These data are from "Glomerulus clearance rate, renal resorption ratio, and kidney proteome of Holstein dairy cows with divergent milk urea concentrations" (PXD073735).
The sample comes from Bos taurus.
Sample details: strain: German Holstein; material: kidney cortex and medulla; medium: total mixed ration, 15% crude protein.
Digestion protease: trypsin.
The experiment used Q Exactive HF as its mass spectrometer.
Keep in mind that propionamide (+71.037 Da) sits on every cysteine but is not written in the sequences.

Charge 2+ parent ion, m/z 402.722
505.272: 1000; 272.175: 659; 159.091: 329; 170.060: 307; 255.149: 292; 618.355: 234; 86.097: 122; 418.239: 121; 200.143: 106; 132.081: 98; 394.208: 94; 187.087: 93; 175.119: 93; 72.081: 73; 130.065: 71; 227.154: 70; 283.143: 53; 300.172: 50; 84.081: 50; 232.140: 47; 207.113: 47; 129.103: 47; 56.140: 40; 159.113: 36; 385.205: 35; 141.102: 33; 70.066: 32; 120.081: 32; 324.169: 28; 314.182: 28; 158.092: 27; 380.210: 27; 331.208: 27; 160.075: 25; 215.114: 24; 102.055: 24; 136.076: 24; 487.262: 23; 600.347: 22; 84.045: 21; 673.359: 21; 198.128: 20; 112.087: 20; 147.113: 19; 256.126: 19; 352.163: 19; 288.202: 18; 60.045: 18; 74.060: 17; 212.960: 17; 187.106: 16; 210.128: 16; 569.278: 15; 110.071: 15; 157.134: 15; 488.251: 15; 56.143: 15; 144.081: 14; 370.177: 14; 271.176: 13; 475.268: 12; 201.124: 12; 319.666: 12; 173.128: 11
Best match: WISSVGR, near certain, 99%
PTMs: none | Formula: C36H57N11O10 | Calculated monoisotopic mass: 803.4290 Da | Cleavages seen: 6 of 6 | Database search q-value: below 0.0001 | Protein match: Dipeptidyl peptidase 4 (DPP4, P81425) | Residues: 336-342 | Precursor neutral mass: 803.429 Da | Stretches of unproven order: none
Identified fragments: S immonium = 60.05 | V immonium = 72.08 | L/I immonium = 86.10 | R-NH3 immonium = 112.09 | y1-NH3 = 158.09 | W immonium = 159.09 | SV-CO internal = 159.11 | IS-CO internal = 173.13 | y1 = 175.12 | SV internal = 187.11 | IS internal = 201.12 | y2-NH3 = 215.11 | y2 = 232.14 | a2 = 272.18 | b2 = 300.17 | y3-NH3 = 314.18 | y3 = 331.21 | p-NH3²⁺ = 394.21 | y4 = 418.24 | y5-H2O = 487.26 | y5-NH3 = 488.25 | y5 = 505.27 | y6-H2O = 600.35 | y6 = 618.36